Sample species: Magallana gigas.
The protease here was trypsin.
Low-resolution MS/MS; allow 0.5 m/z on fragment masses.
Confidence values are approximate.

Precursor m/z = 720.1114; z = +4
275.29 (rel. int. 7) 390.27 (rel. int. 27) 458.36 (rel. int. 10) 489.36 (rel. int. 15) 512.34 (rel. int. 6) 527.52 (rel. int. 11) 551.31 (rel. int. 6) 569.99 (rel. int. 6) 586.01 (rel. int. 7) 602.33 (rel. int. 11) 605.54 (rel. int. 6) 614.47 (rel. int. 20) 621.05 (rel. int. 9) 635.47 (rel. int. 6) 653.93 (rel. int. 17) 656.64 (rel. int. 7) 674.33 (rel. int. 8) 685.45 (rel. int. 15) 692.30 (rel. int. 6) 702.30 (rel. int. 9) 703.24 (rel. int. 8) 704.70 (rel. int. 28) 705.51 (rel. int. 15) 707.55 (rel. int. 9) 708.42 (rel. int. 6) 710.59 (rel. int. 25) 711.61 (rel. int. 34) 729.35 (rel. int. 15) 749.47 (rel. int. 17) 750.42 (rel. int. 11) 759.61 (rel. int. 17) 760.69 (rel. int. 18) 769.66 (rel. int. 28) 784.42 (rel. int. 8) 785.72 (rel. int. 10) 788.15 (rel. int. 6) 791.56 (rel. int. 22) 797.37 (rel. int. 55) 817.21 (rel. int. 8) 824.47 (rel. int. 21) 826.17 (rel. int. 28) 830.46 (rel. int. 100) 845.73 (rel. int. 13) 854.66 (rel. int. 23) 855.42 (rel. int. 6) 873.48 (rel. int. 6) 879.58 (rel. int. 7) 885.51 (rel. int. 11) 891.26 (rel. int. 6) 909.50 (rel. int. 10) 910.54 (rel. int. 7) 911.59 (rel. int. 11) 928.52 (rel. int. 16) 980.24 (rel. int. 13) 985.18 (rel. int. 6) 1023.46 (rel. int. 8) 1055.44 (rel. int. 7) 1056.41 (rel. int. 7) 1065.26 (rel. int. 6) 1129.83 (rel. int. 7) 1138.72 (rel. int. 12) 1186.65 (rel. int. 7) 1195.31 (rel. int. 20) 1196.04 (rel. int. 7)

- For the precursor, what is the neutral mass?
  Result 2876.416 Da; calc: (m/z − 1.00728) × 4.

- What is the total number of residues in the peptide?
  Length: 25 residues.

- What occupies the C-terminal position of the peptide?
  K, that is, lysine.

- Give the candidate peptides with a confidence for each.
  QISDDADLGRPQLQIGFNC(cam)FLVDQK, probability 0.99

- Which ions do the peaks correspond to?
  275.29: y2, 390.27: y3, 489.36: y4, 602.33: y5, 749.47: y6, 909.50: y7, 1023.46: y8, 512.34: y8^2, 586.01: y9^2, 614.47: y10^2, 791.56: y13^2, 674.33: y17^3, 711.61: y18^3, 769.66: b14^2, 826.17: b15^2, 854.66: b16^2, 985.18: b18^2, 1065.26: b19^2, 1138.72: b20^2, 1195.31: b21^2, 845.73: b16-H2O^2, 830.46: a8 or b22^3, 910.54: y7 isotope

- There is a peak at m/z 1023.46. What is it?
  Assignment for m/z 1023.46: y8, i.e. the last 8 residues (NCFLVDQK), charge 1+.